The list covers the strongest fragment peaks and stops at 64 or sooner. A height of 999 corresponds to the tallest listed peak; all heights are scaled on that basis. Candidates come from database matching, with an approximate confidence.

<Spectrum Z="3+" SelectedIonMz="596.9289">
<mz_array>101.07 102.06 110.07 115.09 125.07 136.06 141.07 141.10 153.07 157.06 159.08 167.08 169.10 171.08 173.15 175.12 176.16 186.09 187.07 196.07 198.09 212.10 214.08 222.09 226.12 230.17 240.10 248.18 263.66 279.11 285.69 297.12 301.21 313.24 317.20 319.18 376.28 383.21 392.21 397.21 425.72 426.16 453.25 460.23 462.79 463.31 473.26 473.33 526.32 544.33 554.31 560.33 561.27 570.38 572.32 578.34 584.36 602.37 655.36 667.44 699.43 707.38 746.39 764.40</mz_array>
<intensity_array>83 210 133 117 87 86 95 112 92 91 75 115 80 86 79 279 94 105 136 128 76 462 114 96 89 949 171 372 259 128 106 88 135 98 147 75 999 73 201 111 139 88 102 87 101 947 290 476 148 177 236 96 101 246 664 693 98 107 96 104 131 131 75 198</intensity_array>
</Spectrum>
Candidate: [TMT6plex]-SSS[Phospho]VTS[Phospho]SGEDSK[TMT6plex], unlikely, 30%; else [TMT6plex]-SSS[Phospho]VT[Phospho]SSGEDSK[TMT6plex], unlikely, 20%; else [TMT6plex]-SSS[Phospho]VTSS[Phospho]GEDSK[TMT6plex], unlikely, 15%; else [TMT6plex]-SS[Phospho]SVTS[Phospho]SGEDSK[TMT6plex], unlikely, 10%
Too few site-determining ions to place the modification firmly.
Measured neutral mass: 1787.765 Da
Fragment assignments (top candidate): 102.06 [immonium E], 230.17 [whole tag], 317.20 [b1], 376.28 [y1], 463.31 [y2], 473.26 [b3-H3PO4], 560.33 [y3-H2O], 572.32 [b4-H3PO4], 578.34 [y3], 707.38 [y4], 746.39 [y5-H2O], 764.40 [y5]

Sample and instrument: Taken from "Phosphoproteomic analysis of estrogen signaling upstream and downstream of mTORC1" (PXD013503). The sample comes from Homo sapiens. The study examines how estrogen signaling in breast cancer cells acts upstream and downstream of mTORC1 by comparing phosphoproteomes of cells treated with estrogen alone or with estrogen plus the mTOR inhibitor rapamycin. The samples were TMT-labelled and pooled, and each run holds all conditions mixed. Recorded for this sample: strain: MCF-7; material: cells; mixed conditions: estrogen; estrogen plus rapamycin. The peptides were measured on Q Exactive.